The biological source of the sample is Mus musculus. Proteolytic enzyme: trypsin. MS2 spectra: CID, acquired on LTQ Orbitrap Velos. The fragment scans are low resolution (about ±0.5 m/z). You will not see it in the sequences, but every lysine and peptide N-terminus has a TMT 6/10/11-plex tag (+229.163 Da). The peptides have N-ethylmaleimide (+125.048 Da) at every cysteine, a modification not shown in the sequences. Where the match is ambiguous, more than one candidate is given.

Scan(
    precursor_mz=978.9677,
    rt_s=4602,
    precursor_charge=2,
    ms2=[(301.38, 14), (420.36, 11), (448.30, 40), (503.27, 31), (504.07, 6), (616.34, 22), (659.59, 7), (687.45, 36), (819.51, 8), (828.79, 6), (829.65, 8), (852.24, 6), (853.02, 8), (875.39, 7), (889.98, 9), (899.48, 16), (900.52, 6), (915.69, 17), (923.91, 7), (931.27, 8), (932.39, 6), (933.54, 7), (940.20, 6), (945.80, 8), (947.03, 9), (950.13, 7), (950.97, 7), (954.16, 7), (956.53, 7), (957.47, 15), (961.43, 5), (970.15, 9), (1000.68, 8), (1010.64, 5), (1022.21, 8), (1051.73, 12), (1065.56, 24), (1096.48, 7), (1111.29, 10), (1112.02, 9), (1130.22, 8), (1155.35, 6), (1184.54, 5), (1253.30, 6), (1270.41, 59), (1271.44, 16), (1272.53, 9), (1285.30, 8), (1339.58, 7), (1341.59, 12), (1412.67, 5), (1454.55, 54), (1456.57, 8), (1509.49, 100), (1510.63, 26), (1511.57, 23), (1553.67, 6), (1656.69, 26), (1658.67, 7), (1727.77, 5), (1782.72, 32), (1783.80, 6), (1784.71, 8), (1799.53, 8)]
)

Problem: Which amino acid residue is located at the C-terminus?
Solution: Arginine, R.

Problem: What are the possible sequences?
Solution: AFPAAPCCVDVNDR (confidence 99%)

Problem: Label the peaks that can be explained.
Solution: 1509.49 -> y12+; 1270.41 -> y9+; 1454.55 -> b10+; 448.30 -> b2+; 687.45 -> b5+; 1782.72 -> b13+; 503.27 -> y4+; 1510.63 -> y12+ M+1; 1656.69 -> y13+; 616.34 -> b4+; 1271.44 -> y9+ M+1; 301.38 -> b1+; 1341.59 -> y10+; 420.36 -> a2+; 970.15 -> precursor-H2O++; 1339.58 -> b9+; 828.79 -> y13++; 1155.35 -> y8-H2O+; 1553.67 -> b11+; 1783.80 -> b13+ M+1; 504.07 -> y4+ M+1; 1412.67 -> y11+

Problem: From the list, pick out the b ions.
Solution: b1, b2, b4, b5, b9, b10, b11 and b13.

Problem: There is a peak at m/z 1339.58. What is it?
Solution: The ion at m/z 1339.58 is b9+, corresponding to the first 9 residues (AFPAAPCCV), charge 1+.

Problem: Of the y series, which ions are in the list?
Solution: y4, y9, y10, y11, y12 and y13.